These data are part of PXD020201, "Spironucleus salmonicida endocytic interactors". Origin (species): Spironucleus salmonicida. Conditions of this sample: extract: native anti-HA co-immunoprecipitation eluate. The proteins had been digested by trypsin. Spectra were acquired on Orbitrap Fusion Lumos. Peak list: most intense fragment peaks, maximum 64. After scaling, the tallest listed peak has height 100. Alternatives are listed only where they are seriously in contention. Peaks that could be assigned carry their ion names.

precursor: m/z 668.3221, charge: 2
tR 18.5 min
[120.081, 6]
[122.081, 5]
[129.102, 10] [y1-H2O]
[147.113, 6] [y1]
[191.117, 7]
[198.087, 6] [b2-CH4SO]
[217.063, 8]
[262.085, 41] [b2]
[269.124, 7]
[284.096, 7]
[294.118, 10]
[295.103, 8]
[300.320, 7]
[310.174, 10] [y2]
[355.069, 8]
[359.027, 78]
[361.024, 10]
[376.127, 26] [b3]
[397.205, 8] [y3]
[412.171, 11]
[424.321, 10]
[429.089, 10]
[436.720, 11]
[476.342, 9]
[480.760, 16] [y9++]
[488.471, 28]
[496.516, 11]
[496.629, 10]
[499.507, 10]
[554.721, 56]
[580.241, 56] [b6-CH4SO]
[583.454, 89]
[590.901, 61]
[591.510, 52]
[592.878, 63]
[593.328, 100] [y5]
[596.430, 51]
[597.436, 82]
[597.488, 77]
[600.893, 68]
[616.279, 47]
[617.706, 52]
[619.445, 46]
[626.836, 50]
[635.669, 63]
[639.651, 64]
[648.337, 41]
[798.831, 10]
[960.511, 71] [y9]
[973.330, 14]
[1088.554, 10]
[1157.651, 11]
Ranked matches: {"M(+15.99)NNPGNVPVSYK": "confident"}
Elemental formula: C57H90N16O19S; Calculated mass: 1334.6289 Da; Error: +0.6 ppm; From protein: MSP domain-containing protein (SS50377_12295, V6LSL1); Protein positions: 1544-1555; Protein's organism: Spironucleus salmonicida; Observed mass: 1334.630 Da; Order taken from the database: M1-N2, P4-V7, P8-V9